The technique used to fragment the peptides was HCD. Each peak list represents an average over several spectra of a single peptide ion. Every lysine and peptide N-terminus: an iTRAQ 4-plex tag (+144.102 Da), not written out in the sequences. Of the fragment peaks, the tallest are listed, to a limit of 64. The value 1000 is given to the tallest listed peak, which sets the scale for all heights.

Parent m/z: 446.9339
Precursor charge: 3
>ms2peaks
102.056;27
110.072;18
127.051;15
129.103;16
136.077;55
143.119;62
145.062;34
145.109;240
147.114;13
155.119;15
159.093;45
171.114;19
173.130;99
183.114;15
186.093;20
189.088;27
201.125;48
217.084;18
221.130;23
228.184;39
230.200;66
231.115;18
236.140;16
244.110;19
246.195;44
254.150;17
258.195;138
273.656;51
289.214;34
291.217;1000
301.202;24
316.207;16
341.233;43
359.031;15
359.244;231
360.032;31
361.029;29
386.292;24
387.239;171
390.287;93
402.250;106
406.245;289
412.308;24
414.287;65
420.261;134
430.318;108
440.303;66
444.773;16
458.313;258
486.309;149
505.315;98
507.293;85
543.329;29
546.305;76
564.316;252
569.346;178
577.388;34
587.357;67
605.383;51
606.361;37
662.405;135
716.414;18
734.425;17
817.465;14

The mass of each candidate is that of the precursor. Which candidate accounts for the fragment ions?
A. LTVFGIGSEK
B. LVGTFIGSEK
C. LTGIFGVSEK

LTVFGIGSEK, option A. Number of matched b and y ions: 11 for A, 8 for B and 7 for C.

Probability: 99%
Interpreted peaks:
  102.06 imm(E)
  127.05 int GS-H2O
  143.12 int GI-CO
  145.06 int GS
  145.11 whole tag
  171.11 int GI
  173.13 int TV-CO
  183.11 int TV-H2O
  189.09 int SE-CO
  201.13 int TV
  217.08 int SE
  230.20 a1
  254.15 y3(2+)
  258.20 b1
  273.66 y4-H2O(2+)
  291.22 y1
  341.23 b2-H2O
  359.24 b2
  402.25 y2-H2O
  420.26 y2
  430.32 a3
  440.30 b3-H2O
  458.31 b3
  507.29 y3
  546.31 y4-H2O
  564.32 y4
  577.39 a4
  605.38 b4
  662.41 b5
  716.41 y6-H2O
  734.43 y6